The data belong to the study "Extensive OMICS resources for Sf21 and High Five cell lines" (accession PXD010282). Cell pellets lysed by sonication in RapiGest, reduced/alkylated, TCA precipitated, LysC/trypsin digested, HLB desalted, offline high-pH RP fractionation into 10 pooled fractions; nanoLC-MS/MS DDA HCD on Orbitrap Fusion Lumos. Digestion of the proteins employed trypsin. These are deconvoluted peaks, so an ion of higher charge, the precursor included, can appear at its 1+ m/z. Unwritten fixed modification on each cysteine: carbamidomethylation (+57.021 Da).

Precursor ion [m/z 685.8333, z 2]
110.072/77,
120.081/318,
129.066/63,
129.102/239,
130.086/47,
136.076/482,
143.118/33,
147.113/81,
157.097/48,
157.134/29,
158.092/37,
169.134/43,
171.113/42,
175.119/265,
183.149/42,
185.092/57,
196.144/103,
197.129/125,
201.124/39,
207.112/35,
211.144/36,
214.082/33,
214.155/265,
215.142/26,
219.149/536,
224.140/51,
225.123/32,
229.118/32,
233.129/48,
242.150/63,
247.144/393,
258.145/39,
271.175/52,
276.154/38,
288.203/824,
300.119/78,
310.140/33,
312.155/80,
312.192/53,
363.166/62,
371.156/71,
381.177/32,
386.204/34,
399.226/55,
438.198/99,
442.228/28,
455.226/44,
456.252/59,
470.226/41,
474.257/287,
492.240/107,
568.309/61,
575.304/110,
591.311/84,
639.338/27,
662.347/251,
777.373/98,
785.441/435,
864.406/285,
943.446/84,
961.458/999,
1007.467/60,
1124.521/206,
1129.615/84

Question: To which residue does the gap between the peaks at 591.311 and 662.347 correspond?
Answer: The match is alanine (A): gap 71.036, residue mass 71.037.

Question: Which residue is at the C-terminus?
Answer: R (arginine).

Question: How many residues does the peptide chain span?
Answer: Number of residues: 12.

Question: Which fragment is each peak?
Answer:
120.081	Imm-F
136.076	Imm-Y
143.118	int(AV-CO)
157.097	int(PS-CO)
158.092	y1-NH3
171.113	int(AV)
175.119	y1
185.092	int(PS)
219.149	a2
247.144	b2
258.145	int(AVS)
300.119	int(PSD)
371.156	int(PSDA)
470.226	int(PSDAV)
492.240	y4
591.311	y5
662.347	y6
777.373	y7
864.406	y8
943.446	y9-H2O
961.458	y9
1124.521	y10

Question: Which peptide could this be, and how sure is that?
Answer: VFYPSDAVSTER [almost certain]

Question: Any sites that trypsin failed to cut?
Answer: Count: 0.

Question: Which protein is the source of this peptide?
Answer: transketolase (LOC118277790, A0A9R0EQN3, Spodoptera frugiperda), residues 445 to 456 (shared; other genes: 1).

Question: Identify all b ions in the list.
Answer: b2.